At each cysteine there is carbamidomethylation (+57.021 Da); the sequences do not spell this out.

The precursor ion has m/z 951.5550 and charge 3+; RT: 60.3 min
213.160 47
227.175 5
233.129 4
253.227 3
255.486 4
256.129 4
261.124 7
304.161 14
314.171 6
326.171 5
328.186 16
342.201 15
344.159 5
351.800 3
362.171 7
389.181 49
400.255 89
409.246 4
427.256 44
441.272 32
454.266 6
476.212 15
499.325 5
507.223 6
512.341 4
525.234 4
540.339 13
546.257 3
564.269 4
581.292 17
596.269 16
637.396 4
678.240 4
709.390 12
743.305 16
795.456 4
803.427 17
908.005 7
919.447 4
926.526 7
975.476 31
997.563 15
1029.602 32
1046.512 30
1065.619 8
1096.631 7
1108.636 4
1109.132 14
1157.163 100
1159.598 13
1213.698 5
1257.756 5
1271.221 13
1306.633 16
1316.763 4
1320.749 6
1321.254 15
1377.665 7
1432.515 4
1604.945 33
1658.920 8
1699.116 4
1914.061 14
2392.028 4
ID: LVVDLPSAPEVKPGQLLVAGQELVPGVK
Confidence in the match: highly likely, 90%
Not ruled out: n/a
Modified residues: none | Elemental formula: C131H222N32O38 | Calculated monoisotopic mass: 2851.6423 Da | Mass error: +0.3 ppm | Matched intensity: 57% | Bond coverage: 12 of 27 | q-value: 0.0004 | Protein: DNA-directed RNA polymerase subunit beta' (rpoC2, P73334) | Precursor neutral mass: 2851.643 Da
Fragment assignments: y23 2+ 1157.163 | y4 400.255 | b2 213.160 | b4 427.256 | y16 1604.945 | y20 2+ 1029.602 | internal PSAPEV 581.292 | internal VDL 328.186 | internal ELV 342.201 | y26 2+ isotope 1321.254 | y10 997.563 | b5 540.339 | y25 2+ 1271.221 | y11 1096.631 | y9 926.526 | y26 2+ 1320.749 | internal PEVK 454.266 | internal VVD 314.171 | y5 499.325 | y24 2+ 1213.698 | internal DLP 326.171 | internal LL 227.175 | b6 637.396 | internal PSA 256.129 | y22 2+ 1108.636 | a5 512.341 | b4-H2O 409.246 | b8 795.456

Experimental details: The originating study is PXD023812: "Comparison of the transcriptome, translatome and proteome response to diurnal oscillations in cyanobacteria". Organism(s): Synechocystis sp. PCC 6803 substr. GT-I. Conditions of this sample: strain: PCC 6803 substrain GT-I; material: cells; medium: BG-11; setting: turbidostat photobioreactor, artificial day-night light regime, 7% CO2. The proteins underwent trypsin digestion. MS instrument: Q Exactive HF | fragmentation: HCD.